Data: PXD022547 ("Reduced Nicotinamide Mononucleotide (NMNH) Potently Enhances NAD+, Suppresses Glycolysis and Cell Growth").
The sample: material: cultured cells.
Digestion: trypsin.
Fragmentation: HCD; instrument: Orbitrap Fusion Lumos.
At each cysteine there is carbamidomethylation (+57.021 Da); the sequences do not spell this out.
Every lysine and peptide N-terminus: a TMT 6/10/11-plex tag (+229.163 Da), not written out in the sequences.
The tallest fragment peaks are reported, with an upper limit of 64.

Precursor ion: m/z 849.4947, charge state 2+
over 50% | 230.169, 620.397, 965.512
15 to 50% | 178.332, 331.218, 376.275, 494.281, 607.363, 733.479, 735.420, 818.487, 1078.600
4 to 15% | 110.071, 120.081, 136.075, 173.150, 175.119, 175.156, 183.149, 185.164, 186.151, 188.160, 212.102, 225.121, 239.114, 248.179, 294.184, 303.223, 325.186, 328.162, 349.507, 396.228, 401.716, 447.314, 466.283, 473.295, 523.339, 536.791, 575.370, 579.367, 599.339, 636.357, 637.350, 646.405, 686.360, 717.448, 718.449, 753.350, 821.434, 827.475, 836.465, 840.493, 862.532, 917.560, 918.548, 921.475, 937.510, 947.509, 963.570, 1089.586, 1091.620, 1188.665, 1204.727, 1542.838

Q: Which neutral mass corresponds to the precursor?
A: Using (m/z − 1.00728) × 2, the mass is 1696.975 Da.

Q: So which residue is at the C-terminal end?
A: K, that is, lysine.

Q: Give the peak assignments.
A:
- 120.081: imm(F)
- 136.075: imm(Y)
- 230.169: whole tag
- 303.223: a(1)
- 331.218: b(1)
- 376.275: y(1)
- 466.283: a(2)
- 494.281: b(2)
- 523.339: y(2)
- 579.367: a(3)
- 607.363: b(3)
- 620.397: y(3)
- 733.479: y(4)
- 735.420: b(4)
- 836.465: b(5)
- 840.493: prec-H2O(2+)
- 862.532: y(5)
- 947.509: b(6)-H2O
- 963.570: y(6)
- 965.512: b(6)
- 1078.600: b(7)
- 1091.620: y(7)
- 1204.727: y(8)

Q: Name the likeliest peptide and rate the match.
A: TYIQTELPFK - near certain, 99%

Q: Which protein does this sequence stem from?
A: Protein Wiz (WIZ, O95785), residues 1373 to 1382.

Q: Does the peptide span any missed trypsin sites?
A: None present.

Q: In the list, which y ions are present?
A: y1, y2, y3, y4, y5, y6, y7 and y8.